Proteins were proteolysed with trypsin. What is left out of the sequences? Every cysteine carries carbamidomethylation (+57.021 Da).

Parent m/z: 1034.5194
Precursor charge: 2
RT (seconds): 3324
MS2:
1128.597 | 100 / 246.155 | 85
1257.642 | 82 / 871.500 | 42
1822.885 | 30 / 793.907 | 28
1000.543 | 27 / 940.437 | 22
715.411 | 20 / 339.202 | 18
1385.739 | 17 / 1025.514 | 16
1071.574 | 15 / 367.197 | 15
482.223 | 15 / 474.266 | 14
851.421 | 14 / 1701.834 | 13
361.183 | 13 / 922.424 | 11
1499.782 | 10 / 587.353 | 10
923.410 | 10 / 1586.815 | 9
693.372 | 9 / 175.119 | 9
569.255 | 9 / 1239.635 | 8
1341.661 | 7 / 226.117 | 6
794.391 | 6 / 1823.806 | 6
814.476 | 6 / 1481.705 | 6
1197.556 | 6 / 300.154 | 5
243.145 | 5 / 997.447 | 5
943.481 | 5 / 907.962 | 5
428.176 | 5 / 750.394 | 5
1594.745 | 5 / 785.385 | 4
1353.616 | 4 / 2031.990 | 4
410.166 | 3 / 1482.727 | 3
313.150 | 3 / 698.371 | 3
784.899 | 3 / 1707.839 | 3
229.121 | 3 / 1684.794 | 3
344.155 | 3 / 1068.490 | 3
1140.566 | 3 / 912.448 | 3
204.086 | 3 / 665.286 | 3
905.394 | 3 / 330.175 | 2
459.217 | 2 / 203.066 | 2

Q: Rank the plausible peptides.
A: [Gln->pyro-Glu]-QAAIDSNKEGAEGVQILDAR, confident

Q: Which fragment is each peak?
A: 175.119 = y1 +R | 246.155 = y2 +A | 361.183 = y3 +D | 474.266 = y4 +L | 587.353 = y5 +I | 715.411 = y6 +Q | 814.476 = y7 +V | 871.500 = y8 +G | 1000.543 = y9 +E | 1071.574 = y10 +A | 1128.597 = y11 +G | 1257.642 = y12 +E | 1385.739 = y13 +K | 693.372 = y13^2+ | 1499.782 = y14 +N | 750.394 = y14^2+ | 1586.815 = y15 +S | 793.907 = y15^2+ | 1701.834 = y16 +D | 851.421 = y16^2+ | 907.962 = y17^2+ +I | 943.481 = y18^2+ +A | 367.197 = b4 | 482.223 = b5 +D | 569.255 = b6 +S | 940.437 = b9 +NKE | 997.447 = b10 +G | 1068.490 = b11 +A | 1353.616 = b14 +EGV | 1594.745 = b16 +QI | 1707.839 = b17 +L | 1822.885 = b18 +D | 344.155 = y3-17 | 1239.635 = y12-18 | 784.899 = y15-18^2+ | 785.385 = y15-17^2+ | 1684.794 = y16-17 | 665.286 = b7-18 | 922.424 = b9-18 | 923.410 = b9-17 | 226.117 = a3 | 339.202 = a4 | 1025.514 = precursor-18^2+ | 203.066 = int(DS) | 243.145 = int(NK) | 300.154 = int(AID) | 330.175 = int(SNK) | 459.217 = int(SNKE)

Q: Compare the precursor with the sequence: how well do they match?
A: The deviation from the calculated m/z of 1034.5189 is +0.5 ppm.

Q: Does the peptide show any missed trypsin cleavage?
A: 1 missed, following K8.

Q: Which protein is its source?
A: Rhodanese domain-containing protein (SMACR_07393, A0A8S8ZGU9), residues 200 to 219.